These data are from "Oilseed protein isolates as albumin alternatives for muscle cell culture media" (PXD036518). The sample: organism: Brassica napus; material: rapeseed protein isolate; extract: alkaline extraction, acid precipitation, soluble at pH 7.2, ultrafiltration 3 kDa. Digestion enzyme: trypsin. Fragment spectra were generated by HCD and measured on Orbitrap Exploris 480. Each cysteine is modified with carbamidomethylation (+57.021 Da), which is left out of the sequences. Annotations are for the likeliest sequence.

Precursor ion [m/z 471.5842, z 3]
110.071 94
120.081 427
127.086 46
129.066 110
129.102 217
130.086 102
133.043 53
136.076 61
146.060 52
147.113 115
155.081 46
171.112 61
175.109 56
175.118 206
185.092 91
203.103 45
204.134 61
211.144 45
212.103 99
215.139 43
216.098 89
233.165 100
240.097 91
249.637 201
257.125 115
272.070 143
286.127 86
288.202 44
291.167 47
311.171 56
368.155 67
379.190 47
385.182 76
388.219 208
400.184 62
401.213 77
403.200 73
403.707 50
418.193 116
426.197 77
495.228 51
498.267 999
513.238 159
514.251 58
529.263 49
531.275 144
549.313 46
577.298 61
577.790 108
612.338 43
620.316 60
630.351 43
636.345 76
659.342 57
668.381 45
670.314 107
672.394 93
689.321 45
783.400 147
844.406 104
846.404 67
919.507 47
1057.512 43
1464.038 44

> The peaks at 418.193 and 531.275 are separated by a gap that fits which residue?
Gap: 113.082 | Match: leucine or isoleucine (L/I) | Residue mass: 113.084

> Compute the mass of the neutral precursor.
1411.731 Da, i.e. (m/z − 1.00728) × 3.

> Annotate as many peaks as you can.
ion	m/z
y1	175.118
y3	401.213
y4	498.267
y4++	249.637
y6	670.314
y7	783.400
b2	203.103
b4	418.193
b5	531.275
b6	630.351
b2-H2O	185.092
b4-H2O	400.184
b5-NH3	514.251
b6-H2O	612.338
a2	175.109

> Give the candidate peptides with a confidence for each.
{"TTTNIVIGDPPER": "99%"}

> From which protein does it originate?
(rape) hypothetical protein (DARMORV10_C04P69790.1, A0A816K7S8, Brassica napus), residues 706 to 718 (other genes whose proteins hold it: 1).

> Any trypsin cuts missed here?
None present.